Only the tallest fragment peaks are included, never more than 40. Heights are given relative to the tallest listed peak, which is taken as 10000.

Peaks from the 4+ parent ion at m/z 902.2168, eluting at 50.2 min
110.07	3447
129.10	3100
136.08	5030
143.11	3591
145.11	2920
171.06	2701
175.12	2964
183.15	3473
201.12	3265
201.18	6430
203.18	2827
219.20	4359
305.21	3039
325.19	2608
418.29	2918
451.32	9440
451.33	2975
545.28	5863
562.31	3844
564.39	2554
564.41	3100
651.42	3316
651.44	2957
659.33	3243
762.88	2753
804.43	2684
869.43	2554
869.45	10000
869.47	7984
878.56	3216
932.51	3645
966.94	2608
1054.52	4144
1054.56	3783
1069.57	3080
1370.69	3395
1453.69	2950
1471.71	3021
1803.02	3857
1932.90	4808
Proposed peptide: [iTRAQ8plex]-QELEQHSVDTASTSDAVTFITYVQSLK[iTRAQ8plex]
Estimated probability: 0.90
Next best: none close
PTMs: an iTRAQ 8-plex tag on the N-terminus and an iTRAQ 8-plex tag on K27; Matched intensity: 39%; From protein: AAA+ ATPase domain-containing protein (DYNC1H1, A0ABI7XU61); Residues: 1151-1177; Taxon: Felis catus; Measured neutral mass: 3604.838 Da; Stretches of unproven order: Q1-E2, L3-E4, S7-D9, A11-D15, A16-Y22, V23-Q24
Assigned peaks:
- 110.07: imm H
- 136.08: imm Y
- 451.32: y1+
- 545.28: b2-NH3+
- 562.31: b2+
- 564.41: y2+
- 651.44: y3+
- 762.88: b11-H2O++
- 804.43: b4+
- 878.56: y5+
- 932.51: b5+
- 1069.57: b6+
- 1370.69: b9+
- 1471.71: b10+
- 1932.90: b15+

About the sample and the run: Organism of origin: Felis catus. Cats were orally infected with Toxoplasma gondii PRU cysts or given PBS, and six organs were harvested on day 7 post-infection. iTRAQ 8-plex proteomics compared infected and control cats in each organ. The sample: time: 7 days post-infection. Enzyme: trypsin. These spectra were measured on TripleTOF 5600.